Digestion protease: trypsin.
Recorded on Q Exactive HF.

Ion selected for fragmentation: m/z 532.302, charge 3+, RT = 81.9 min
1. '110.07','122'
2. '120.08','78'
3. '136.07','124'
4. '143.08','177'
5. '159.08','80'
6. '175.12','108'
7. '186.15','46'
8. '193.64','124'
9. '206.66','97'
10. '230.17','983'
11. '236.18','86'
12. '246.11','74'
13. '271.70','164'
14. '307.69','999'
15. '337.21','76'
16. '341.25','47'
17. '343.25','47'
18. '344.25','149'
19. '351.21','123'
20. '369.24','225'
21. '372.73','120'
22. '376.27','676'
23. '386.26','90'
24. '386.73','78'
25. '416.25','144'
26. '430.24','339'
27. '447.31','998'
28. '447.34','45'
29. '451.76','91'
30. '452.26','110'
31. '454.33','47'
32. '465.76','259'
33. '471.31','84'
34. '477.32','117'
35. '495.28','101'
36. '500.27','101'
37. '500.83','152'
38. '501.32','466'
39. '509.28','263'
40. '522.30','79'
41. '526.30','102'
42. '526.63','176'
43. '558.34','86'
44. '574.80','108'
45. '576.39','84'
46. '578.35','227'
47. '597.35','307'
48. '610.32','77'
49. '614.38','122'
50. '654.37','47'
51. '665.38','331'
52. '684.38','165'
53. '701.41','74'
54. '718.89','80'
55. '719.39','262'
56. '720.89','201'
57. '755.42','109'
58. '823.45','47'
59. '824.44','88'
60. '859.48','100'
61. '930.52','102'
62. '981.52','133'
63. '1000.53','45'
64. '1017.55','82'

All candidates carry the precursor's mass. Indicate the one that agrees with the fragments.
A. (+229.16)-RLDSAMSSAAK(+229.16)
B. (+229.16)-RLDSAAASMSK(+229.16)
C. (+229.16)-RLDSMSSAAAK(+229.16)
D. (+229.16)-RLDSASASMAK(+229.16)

(+229.16)-RLDSASASMAK(+229.16), option D. Matched b and y ions stand at 12 for A, 10 for B, 10 for C and 20 for D.

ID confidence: 99%
Explained peaks: b3++ = 307.69 | y2+ = 447.31 | whole tag = 230.17 | y1+ = 376.27 | b6++ = 430.24 | y4+ = 665.38 | b3-NH3+ = 597.35 | b8++ = 509.28 | y5-NH3+ = 719.39 | b7++ = 465.76 | y3+ = 578.35 | parent-H2O+++ 13C = 526.63 | b4-NH3+ = 684.38 | y8+ = 981.52 | b1++ = 193.64 | b4++ = 351.21 | b3+ = 614.38 | b5-NH3+ = 755.42 | b9++ = 574.80 | b7+ = 930.52 | parent-H2O+++ = 526.30 | b8-H2O++ = 500.27 | b6+ = 859.48 | b8+ = 1017.55 | internal-SA = 159.08 | b5++ = 386.73 | b10++ = 610.32 | internal-SAS = 246.11 | b4+ = 701.41 | y6+ = 823.45